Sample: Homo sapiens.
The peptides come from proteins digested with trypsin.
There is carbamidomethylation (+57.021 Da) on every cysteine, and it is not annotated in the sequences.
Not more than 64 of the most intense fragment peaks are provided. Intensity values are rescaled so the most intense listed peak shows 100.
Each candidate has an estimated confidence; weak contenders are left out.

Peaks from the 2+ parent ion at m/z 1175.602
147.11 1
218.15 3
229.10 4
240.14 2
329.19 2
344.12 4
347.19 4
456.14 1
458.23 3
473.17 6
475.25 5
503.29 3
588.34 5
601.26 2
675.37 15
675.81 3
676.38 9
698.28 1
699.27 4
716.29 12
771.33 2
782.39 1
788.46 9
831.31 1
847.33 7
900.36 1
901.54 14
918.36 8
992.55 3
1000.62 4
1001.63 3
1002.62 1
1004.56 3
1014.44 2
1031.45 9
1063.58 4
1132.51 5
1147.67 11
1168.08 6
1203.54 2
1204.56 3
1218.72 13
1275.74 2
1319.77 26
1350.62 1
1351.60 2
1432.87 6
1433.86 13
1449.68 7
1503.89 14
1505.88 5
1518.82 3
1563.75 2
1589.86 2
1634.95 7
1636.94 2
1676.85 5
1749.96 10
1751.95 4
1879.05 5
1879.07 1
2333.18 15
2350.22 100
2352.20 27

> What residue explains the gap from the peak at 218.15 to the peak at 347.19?
The peaks are 129.04 apart, matching glutamate (E) with residue mass 129.04.

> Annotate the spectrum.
{"y1 +K": 147.11, "y2 +A": 218.15, "y3 +E": 347.19, "y4 +Q": 475.25, "y5 +L": 588.34, "y6 +S": 675.37, "y7 +I": 788.46, "y8 +L": 901.54, "y9 +V": 1000.62, "y10 +F": 1147.67, "y11 +A": 1218.72, "y12 +T": 1319.77, "y13 +L": 1432.87, "y14 +A": 1503.89, "y15 +M": 1634.95, "y16 +D": 1749.96, "b2 +NN": 229.10, "b3 +N(deam)": 344.12, "b4 +E": 473.17, "b5 +K": 601.26, "b6 +D": 716.29, "b7 +M": 847.33, "b8 +A": 918.36, "b9 +L": 1031.45, "b10 +T": 1132.51, "b11 +A": 1203.54, "b12 +F": 1350.62, "b12^2+": 675.81, "b13 +V": 1449.68, "y3-H2O": 329.19, "y4-NH3": 458.23, "b4-NH3": 456.14, "b6-H2O": 698.28, "b6-NH3": 699.27, "b8-H2O": 900.36, "b9-NH3": 1014.44, "parent": 2350.22}

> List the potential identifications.
NNN(deam)EKDMALTAFVLISLQEAK [fairly high]; alternatively NN(deam)NEKDMALTAFVLISLQEAK [very low]; alternatively N(deam)NNEKDMALTAFVLISLQEAK [very low]
These differ only in where the modification sits.

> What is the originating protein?
Complement C3 (C3, P01024), residues 1135 to 1155.

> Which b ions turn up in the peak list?
b2, b3, b4, b5, b6, b7, b8, b9, b10, b11, b12 and b13.